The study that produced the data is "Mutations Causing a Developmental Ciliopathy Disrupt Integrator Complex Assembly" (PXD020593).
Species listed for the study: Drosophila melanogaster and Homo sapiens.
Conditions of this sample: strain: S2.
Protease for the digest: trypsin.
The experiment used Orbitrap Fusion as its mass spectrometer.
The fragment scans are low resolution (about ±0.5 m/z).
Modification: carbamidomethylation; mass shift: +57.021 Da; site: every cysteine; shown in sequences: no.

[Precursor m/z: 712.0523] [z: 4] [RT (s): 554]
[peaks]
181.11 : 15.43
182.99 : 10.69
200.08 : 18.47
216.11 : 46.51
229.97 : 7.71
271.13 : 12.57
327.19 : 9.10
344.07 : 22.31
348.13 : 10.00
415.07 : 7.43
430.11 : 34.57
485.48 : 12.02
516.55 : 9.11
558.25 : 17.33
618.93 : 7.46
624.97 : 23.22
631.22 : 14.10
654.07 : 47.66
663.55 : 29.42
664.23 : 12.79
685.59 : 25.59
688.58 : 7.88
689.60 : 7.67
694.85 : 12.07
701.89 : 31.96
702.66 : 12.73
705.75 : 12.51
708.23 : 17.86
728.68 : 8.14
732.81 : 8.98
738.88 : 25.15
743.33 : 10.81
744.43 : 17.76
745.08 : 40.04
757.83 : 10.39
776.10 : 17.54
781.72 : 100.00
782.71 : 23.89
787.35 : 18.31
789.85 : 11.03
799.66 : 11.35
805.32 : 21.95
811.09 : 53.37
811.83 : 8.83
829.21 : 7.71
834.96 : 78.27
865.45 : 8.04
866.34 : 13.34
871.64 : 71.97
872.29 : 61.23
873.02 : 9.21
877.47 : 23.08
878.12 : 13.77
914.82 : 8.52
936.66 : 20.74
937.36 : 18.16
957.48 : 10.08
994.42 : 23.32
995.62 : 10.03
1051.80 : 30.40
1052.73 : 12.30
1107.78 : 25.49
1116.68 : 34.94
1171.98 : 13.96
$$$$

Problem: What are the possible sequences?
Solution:
1. SQQAAQEDDEEECRAENCHKPTGR | very high, 99%

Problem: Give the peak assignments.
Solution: 216.11 [b2]; 344.07 [b3]; 348.13 [y6^2]; 415.07 [b4]; 430.11 [y4]; 558.25 [y5]; 618.93 [y15-H2O^3]; 663.55 [y16^3 or y11^2]; 701.89 [y17^3]; 743.33 [b7 or y12^2]; 811.09 [y20^3]; 834.96 [y21^3]; 865.45 [b15-H2O^2]; 872.29 [y14^2 or b22^3]; 877.47 [y22^3]; 937.36 [y15^2]; 994.42 [y16^2]; 1051.80 [y17^2]; 1116.68 [y18^2]

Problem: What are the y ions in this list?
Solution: y4, y5, y6, y15, y16, y17, y18, y20, y21 and y22.

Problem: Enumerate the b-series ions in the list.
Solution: b2, b3 and b4.

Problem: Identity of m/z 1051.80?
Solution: The ion observed at m/z 1051.80 is y17^2. It represents the last 17 residues (DDEEECRAENCHKPTGR), charge 2+.

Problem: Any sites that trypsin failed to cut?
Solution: It contains 1, located after R14.